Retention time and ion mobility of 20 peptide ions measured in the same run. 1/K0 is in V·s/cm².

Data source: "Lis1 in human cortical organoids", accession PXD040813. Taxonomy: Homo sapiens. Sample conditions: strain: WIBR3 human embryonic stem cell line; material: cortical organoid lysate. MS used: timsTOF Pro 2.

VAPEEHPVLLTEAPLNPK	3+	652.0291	53.0	0.918
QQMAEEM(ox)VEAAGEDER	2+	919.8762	25.7	1.029
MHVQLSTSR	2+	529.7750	13.5	0.843
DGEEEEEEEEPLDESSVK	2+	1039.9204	36.0	1.101
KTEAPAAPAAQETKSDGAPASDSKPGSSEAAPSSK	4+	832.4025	14.7	0.961
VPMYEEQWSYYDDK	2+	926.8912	53.1	1.062
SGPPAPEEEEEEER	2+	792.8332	17.2	0.971
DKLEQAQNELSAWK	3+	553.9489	46.1	0.776
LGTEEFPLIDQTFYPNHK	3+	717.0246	66.4	0.919
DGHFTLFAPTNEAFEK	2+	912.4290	58.4	1.071
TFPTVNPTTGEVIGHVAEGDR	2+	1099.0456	52.8	1.159
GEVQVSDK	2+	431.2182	5.4	0.741
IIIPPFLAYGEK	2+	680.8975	75.0	0.935
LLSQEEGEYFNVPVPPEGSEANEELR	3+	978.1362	66.3	1.012
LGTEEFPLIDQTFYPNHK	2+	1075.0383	66.6	1.193
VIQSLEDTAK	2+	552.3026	21.9	0.863
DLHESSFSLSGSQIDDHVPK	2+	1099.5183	46.8	1.294
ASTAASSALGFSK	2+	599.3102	27.4	0.870
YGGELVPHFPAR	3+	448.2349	43.5	0.774
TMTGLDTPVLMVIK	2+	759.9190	71.9	0.995